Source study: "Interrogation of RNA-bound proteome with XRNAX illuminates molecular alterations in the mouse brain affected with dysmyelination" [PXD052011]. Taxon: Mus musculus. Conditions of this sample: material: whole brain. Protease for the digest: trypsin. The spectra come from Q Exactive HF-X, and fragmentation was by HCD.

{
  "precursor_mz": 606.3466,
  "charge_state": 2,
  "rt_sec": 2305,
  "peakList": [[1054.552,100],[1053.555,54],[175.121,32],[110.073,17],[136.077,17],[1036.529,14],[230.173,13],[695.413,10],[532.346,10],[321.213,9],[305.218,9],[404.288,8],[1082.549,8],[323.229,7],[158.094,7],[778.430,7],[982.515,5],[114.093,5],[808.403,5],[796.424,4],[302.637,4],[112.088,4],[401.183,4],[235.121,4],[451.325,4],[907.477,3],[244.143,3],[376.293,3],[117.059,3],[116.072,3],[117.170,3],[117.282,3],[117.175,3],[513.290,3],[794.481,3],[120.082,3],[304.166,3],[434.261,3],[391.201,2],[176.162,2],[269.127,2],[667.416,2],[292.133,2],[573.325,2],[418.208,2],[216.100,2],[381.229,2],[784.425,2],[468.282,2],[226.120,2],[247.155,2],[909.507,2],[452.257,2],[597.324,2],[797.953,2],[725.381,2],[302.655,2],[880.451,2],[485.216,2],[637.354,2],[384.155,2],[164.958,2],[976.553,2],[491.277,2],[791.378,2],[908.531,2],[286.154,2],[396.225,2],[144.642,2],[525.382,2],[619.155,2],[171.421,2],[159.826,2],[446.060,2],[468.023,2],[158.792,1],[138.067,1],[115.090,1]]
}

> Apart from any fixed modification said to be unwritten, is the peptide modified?
Yes; a TMTpro tag on the N-terminus.

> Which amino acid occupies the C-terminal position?
Arginine (R)

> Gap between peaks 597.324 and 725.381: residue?
The difference is 128.057, which corresponds to glutamine (Q), residue mass 128.059.

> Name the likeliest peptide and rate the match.
  [TMTpro]-EYQALQR: fairly high, 95%

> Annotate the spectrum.
112.088 = imm. R-NH3, 136.077 = imm. Y, 158.094 = y1-NH3, 175.121 = y1, 286.154 = y2-NH3, 305.218 = cleaved tag, 434.261 = b1, 597.324 = b2, 725.381 = b3, 778.430 = y6, 796.424 = b4, 909.507 = b5

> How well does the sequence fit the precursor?
Calculated m/z: 606.3388; error: +12.8 ppm.